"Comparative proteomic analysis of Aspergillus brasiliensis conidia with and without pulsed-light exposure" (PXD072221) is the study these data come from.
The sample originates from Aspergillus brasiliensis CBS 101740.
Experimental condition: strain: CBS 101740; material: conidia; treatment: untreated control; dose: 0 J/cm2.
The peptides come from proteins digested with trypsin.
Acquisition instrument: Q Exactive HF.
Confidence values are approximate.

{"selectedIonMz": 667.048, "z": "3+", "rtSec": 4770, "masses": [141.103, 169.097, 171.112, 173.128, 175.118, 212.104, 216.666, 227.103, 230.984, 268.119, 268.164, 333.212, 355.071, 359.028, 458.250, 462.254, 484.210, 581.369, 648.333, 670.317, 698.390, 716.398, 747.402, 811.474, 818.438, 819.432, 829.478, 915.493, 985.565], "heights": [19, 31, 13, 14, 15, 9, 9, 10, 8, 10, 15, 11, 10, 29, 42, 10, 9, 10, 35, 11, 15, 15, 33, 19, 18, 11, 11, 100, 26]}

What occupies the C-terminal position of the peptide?
Lysine [K].

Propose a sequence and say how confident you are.
EFKPTILVGVPAVWESVK
Confidence: 99%

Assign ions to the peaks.
333.212 -> y3+ +SVK; 462.254 -> y4+ +E; 648.333 -> y5+ +W; 747.402 -> y6+ +V; 818.438 -> y7+ +A; 915.493 -> y8+ +P; 458.250 -> y8++; 716.398 -> b6+; 829.478 -> b7+ +L; 985.565 -> b9+ +VG; 698.390 -> b6-H2O+; 811.474 -> b7-H2O+; 141.103 -> internal PA-CO; 169.097 -> internal PA; 171.112 -> internal AV; 268.164 -> internal VPA; 670.317 -> internal PAVWES

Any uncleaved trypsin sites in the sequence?
Missed sites: 0.

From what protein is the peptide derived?
AMP-dependent synthetase/ligase domain-containing protein (ASPBRDRAFT_43208, A0A1L9UJP5), residues 357 to 374.

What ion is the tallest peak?
The identity of the m/z 915.493 peak is y8+: the last 8 residues (PAVWESVK), charge 1+.

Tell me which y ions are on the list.
y3, y4, y5, y6, y7 and y8.